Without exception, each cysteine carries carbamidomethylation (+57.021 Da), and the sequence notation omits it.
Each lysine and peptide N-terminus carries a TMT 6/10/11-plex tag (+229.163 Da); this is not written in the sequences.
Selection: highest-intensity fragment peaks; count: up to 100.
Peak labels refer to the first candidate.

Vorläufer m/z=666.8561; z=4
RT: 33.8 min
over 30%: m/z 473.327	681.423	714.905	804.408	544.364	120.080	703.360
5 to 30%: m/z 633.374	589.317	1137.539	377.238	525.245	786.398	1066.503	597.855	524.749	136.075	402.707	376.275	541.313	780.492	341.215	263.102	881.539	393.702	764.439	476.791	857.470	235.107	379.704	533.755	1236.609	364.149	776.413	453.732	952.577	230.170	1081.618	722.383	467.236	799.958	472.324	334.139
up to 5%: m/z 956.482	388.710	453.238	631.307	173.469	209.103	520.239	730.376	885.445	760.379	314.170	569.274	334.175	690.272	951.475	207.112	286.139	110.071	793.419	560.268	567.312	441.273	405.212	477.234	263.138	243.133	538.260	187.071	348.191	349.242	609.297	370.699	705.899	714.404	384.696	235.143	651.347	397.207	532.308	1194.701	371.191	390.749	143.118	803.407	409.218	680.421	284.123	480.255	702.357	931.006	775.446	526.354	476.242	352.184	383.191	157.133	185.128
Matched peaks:
376.275,y1 +K
473.327,y2 +P
544.364,y3 +A
681.423,y4 +H
341.215,y4^2
780.492,y5 +V
390.749,y5^2
881.539,y6 +T
441.273,y6^2
952.577,y7 +A
476.791,y7^2
1081.618,y8 +E
541.313,y8^2
1194.701,y9 +I
597.855,y9^2
633.374,y10^2 +A
714.905,y11^2 +Y
764.439,y12^2 +V
799.958,y13^2 +A
857.470,y14^2 +D
931.006,y15^2 +F
377.238,b1 +F
589.317,b3 +PD
703.360,b4 +N
804.408,b5 +T
951.475,b6 +F
1066.503,b7 +D
1137.539,b8 +A
1236.609,b9 +V
526.354,y3-18
532.308,y8-18^2
705.899,y11-18^2
786.398,b5-18
349.242,a1
776.413,a5
157.133,internal AI-28
185.128,internal AI
187.071,internal DA
207.112,internal YA-28
209.103,internal HA
235.107,internal YA
235.143,internal VY-28
243.133,internal IE
263.102,internal FD
263.138,internal VY
286.139,internal DAV
314.170,internal AIE
334.139,internal FDA
334.175,internal AVY
348.191,internal YAI
364.149,internal TFD
405.212,internal AVYA
409.218,internal ATVH
477.234,internal YAIE
690.272,internal PDNTFD
110.071,H immonium
120.080,F immonium
136.075,Y immonium
230.170,tag ion
Candidate: FPDNTFDAVYAIEATVHAPK
P(correct): 99%
Intensity explained: 79% | Source protein: Sterol 24-C-methyltransferase (CTHT_0006340, G0RYD9) | Protein's organism: Chaetomium thermophilum | Precursor neutral mass: 2663.395 Da | Order taken from the database: P2-D3

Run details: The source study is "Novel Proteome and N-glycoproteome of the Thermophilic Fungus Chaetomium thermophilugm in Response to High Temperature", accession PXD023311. Material from Thermochaetoides thermophila was analysed. Sample details: strain: CGMCC 3.17990; material: mycelium; medium: CCM medium; time: 3 days growth; temperature: 30, 50 and 55 °C mixed in one TMT set; fraction: 7. Cleavage enzyme: trypsin. MS2 spectra: HCD, acquired on Q Exactive Plus.